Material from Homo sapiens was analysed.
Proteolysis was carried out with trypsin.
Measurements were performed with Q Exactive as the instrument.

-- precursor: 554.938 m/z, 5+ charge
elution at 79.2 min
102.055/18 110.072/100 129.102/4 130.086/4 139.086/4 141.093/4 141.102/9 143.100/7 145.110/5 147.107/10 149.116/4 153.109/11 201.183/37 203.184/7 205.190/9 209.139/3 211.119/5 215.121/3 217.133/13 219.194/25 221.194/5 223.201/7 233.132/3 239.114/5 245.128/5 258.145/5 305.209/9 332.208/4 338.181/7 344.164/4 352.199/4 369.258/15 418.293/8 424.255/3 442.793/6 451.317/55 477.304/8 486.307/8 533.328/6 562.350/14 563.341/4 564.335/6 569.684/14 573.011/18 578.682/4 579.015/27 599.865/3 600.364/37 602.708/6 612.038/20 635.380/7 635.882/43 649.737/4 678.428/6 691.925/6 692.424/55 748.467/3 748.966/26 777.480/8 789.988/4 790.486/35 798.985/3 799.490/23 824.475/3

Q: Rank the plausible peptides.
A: [+304.2054]-K[+304.2054]FSLDALITHVLPFEK[+304.2054]
Chance of being right: 99%
Close rivals: none close

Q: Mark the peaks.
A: immonium E (102.055); immonium H (110.072); internal-TH-CO (211.119); internal-PF-CO (217.133); internal-TH (239.114); internal-PF (245.128); intact tag (305.209); internal-THV (338.181); internal-ITH (352.199); b1^2 (369.258); b2^2 (442.793); y1 (451.317); b3-H2O^2 (477.304); b3^2 (486.307); y2-H2O (562.350); b10^3 (579.015); b5^2 (600.364); b11^3 (612.038); b6^2 (635.882); b12^3 (649.737); b7^2 (692.424); b8^2 (748.966); b9-H2O^2 (790.486); b9^2 (799.490); y4 (824.475)